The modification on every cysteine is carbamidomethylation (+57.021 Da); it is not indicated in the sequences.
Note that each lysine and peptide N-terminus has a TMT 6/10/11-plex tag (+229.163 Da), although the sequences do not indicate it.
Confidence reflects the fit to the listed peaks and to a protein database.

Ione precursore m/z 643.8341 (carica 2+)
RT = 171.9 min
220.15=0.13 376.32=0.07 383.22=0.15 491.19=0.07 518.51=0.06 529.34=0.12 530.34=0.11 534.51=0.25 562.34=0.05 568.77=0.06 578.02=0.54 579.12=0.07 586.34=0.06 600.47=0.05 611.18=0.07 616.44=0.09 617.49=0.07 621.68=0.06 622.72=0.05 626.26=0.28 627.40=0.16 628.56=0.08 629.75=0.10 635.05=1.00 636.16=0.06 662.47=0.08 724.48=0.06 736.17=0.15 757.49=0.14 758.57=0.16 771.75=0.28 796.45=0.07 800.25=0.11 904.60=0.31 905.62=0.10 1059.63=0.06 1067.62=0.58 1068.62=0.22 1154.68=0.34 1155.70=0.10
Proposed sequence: WILDFYSN
Probability correct: 0.99
Precursor error: -0.7 ppm; Specificity: one end was not made by the enzyme
Fragment ions: y2 at 220.15, y3 at 383.22, b2 at 529.34, prec-H2O²⁺ at 635.05, b4 at 757.49, y6 at 758.57, b5 at 904.60, b5 isotope at 905.62, b6 at 1067.62, b6 isotope at 1068.62, b7 at 1154.68, b7 isotope at 1155.70

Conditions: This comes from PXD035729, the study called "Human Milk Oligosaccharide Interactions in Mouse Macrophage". The sample under study is from Mus musculus. Conditions of this sample: strain: RAW 264.7; material: macrophage cells; extract: streptavidin enrichment of probe-crosslinked proteins. Proteins were cut into peptides with trypsin. The experiment used CID for fragmentation. The fragment scans are low resolution (about ±0.5 m/z).